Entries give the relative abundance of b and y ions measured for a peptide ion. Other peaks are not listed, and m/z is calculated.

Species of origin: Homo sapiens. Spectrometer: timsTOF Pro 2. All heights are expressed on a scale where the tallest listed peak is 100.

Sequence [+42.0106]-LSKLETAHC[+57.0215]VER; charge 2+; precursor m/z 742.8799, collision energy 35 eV
371.229	50	b3
484.313	47	b4
563.261	74	y4
613.356	29	b5
700.320	100	y5
771.357	10	y6
872.404	75	y7
1001.447	43	y8
1082.530	45	b9
1114.531	52	y9

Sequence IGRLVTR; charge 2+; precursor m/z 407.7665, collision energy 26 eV
276.167	35	y2
327.214	62	b3
375.235	58	y3
440.298	30	b4
488.319	94	y4
539.366	27	b5
640.414	100	b6
644.420	21	y5
701.442	25	y6

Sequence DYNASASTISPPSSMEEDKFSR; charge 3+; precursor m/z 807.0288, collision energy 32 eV
279.098	18	b2
393.140	100	b3
464.178	62	b4
537.314	48	y4
551.210	29	b5
622.247	31	b6
656.796	19	y11²⁺
705.322	68	y12²⁺
709.279	17	b7
748.838	63	y13²⁺
781.384	25	y6
805.380	32	y14²⁺
810.326	18	b8
855.904	75	y15²⁺
899.420	94	y16²⁺
923.411	31	b9
934.938	57	y17²⁺
978.454	58	y18²⁺
1010.443	13	b10
1013.973	68	y19²⁺
1041.467	14	y8
1070.994	62	y20²⁺
1291.580	8	b13
1312.584	9	y11
1409.637	22	y12